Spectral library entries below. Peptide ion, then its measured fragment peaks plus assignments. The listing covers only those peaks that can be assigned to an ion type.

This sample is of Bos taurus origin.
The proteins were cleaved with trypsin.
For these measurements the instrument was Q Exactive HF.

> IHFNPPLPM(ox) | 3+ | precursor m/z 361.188
m=86.097 i=1.00 (imm. L/I)
m=110.071 i=0.13 (imm. H)
m=120.081 i=0.09 (imm. F)
m=166.051 i=0.04 (y1)
m=199.108 i=0.46 (y2-64)
m=223.156 i=0.05 (a2)
m=251.150 i=0.24 (b2)
m=263.106 i=0.26 (y2)
m=345.172 i=0.03 (b6-17^2+)
m=398.219 i=0.11 (b3)
m=409.242 i=0.08 (y4-64)
m=512.261 i=0.14 (b4)
m=609.308 i=0.03 (b5)
Confidence: very likely, 95%

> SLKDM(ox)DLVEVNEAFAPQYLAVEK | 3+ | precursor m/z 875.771
m=183.113 i=0.08 (b2-18)
m=201.123 i=0.17 (b2)
m=216.099 i=0.10 (internal NE-28)
m=226.119 i=0.18 (internal PQ)
m=229.118 i=0.13 (internal DL)
m=244.094 i=0.23 (internal NE)
m=258.145 i=0.08 (y2-18)
m=297.118 i=0.08 (internal NEA-18)
m=315.130 i=0.15 (internal NEA)
m=389.179 i=0.10 (internal PQY)
m=446.265 i=0.12 (y4)
m=474.265 i=0.33 (y8^2+)
m=502.264 i=0.12 (internal PQYL)
m=524.246 i=0.09 (b9^2+)
m=695.337 i=0.15 (b12^2+)
m=722.396 i=0.10 (y6)
m=819.392 i=0.20 (b7)
m=918.455 i=0.13 (b8)
m=947.520 i=1.00 (y8)
m=1018.555 i=0.32 (y9)
m=1047.507 i=0.24 (b9)
m=1082.539 i=0.11 (y19-18^2+)
m=1146.554 i=0.26 (b10)
m=1165.620 i=0.38 (y10)
m=1236.662 i=0.16 (y11)
m=1479.751 i=0.09 (y13)
Confidence: near certain, 99%

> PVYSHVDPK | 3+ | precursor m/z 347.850
m=84.081 i=0.30 (imm. K-17)
m=101.108 i=0.09 (imm. K)
m=110.071 i=0.21 (imm. H)
m=129.102 i=0.36 (y1-18)
m=130.086 i=0.12 (y1-17)
m=136.076 i=0.05 (imm. Y)
m=147.113 i=0.36 (y1)
m=169.133 i=0.72 (a2)
m=197.128 i=0.23 (b2)
m=225.098 i=0.07 (internal SH)
m=226.155 i=0.23 (y2-18)
m=244.165 i=1.00 (y2)
m=292.645 i=0.10 (b5^2+)
m=352.162 i=0.22 (internal HVD)
m=370.151 i=0.05 (internal YSH-18)
m=388.161 i=0.10 (internal YSH)
m=399.692 i=0.22 (b7^2+)
m=439.193 i=0.19 (internal SHVD)
m=487.230 i=0.07 (internal VYSH)
m=584.281 i=0.05 (b5)
Confidence: very likely, 95%

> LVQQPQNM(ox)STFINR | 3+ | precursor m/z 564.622
m=120.081 i=0.37 (imm. F)
m=175.119 i=0.35 (y1)
m=185.165 i=1.00 (a2)
m=213.160 i=0.55 (b2)
m=226.118 i=0.42 (internal QP)
m=257.124 i=0.54 (internal QQ)
m=340.163 i=0.20 (internal PQN)
m=341.219 i=0.34 (b3)
m=402.249 i=0.45 (y3)
m=469.280 i=0.22 (b4)
m=487.201 i=0.16 (internal PQNM(ox))
m=549.315 i=0.68 (y4)
m=603.788 i=0.27 (y10-17^2+)
m=612.298 i=0.44 (y10^2+)
m=650.363 i=0.92 (y5)
m=737.392 i=0.52 (y6)
Confidence: very likely, 95%